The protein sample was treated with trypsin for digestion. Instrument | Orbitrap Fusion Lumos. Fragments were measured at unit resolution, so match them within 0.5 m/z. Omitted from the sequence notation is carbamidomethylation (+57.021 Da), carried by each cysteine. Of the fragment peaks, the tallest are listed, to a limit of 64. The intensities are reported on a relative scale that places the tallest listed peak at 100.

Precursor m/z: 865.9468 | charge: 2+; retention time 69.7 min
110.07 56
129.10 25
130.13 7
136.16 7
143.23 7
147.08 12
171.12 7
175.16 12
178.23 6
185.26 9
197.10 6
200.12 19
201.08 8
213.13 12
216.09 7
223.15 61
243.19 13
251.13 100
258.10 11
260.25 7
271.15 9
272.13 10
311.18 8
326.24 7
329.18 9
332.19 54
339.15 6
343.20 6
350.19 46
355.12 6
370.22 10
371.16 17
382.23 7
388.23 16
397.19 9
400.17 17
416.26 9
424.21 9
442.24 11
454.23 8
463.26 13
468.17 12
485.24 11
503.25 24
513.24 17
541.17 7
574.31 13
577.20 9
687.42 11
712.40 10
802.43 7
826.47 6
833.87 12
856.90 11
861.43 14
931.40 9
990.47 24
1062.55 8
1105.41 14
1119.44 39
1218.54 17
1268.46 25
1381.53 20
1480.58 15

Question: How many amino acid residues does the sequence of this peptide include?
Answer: Number of residues: 15.

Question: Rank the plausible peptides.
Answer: HLVIYDEGNLFSAPR [0.99]

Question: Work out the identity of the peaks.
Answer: {"175.16": "y1+", "272.13": "y2+", "343.20": "y3+", "577.20": "y5+", "861.43": "y8+", "990.47": "y9+", "1105.41": "y10+", "1268.46": "y11+", "1381.53": "y12+", "1480.58": "y13+", "251.13": "b2+", "350.19": "b3+", "463.26": "b4+", "326.24": "y3-NH3+", "332.19": "b3-H2O+", "223.15": "a2+", "856.90": "prec-H2O++", "136.16": "immonium Y"}